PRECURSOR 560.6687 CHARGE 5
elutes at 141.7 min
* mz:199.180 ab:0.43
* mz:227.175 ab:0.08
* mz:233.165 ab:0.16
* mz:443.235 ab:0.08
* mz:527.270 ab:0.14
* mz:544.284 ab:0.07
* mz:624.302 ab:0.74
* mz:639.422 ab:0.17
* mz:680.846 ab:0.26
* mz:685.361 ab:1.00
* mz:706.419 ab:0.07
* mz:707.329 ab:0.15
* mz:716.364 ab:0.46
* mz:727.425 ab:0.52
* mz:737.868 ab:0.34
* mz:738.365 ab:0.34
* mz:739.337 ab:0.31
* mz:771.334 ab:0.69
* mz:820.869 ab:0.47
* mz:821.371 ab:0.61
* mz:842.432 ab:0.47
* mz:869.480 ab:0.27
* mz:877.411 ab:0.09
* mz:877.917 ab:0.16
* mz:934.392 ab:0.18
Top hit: RQGANEDYMFLNLGPNHPSAHGAFR (90%)
Mods: none
Formula: C122H179N39O36S
Error: -0.9 ppm
Protein: NADH-quinone oxidoreductase subunit C/D (nuoC, Q88FH5)
Species: Pseudomonas putida
Observed mass: 2798.307 Da
Order not shown by the fragments: R1-N5, E6-D7, M9-L11, G14-H17, P18-R25
Marked peaks: 527.270 -> b5, 624.302 -> y12^2, 680.846 -> y13^2, 737.868 -> y14^2, 738.365 -> y14^2+i, 771.334 -> b7, 842.432 -> y8, 934.392 -> b8

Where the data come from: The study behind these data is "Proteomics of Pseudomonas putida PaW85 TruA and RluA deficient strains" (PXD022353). Sample organism: Pseudomonas putida KT2440. The sample: strain: PaW85 (KT2440 isogenic); material: whole cells; genotype: truA deletion; medium: M9 glucose + casamino acids; time: mid-log phase. The digest was prepared with trypsin. MS used: LTQ Orbitrap XL.